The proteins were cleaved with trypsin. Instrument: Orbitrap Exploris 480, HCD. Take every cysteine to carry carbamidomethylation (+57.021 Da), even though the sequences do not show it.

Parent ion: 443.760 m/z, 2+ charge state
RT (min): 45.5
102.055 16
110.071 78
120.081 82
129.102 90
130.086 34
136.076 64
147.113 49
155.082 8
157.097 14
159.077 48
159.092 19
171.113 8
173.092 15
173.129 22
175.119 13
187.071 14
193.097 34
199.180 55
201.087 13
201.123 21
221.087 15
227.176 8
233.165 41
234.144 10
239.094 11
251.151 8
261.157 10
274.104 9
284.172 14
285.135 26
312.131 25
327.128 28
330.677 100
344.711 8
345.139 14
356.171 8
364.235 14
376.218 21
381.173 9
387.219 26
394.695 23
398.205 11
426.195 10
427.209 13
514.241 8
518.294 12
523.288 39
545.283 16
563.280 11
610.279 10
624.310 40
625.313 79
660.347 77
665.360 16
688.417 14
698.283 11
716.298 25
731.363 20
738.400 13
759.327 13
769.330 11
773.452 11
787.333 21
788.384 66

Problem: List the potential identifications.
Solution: IIHFAASK (99%)

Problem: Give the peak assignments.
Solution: 110.07 (Imm-H), 120.08 (Imm-F), 129.10 (y_1-H2O), 130.09 (y_1-NH3), 147.11 (y_1), 199.18 (a_2), 227.18 (b_2), 234.14 (y_2), 330.68 (y_6 2+), 356.17 (internal HFA), 364.24 (b_3), 376.22 (y_4), 387.22 (y_7 2+), 427.21 (internal HFAA), 523.29 (y_5), 660.35 (y_6)

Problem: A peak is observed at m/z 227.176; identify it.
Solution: m/z 227.176 corresponds to b_2, i.e. the first 2 residues (II), charge 1+.

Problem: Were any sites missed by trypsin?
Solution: No missed sites.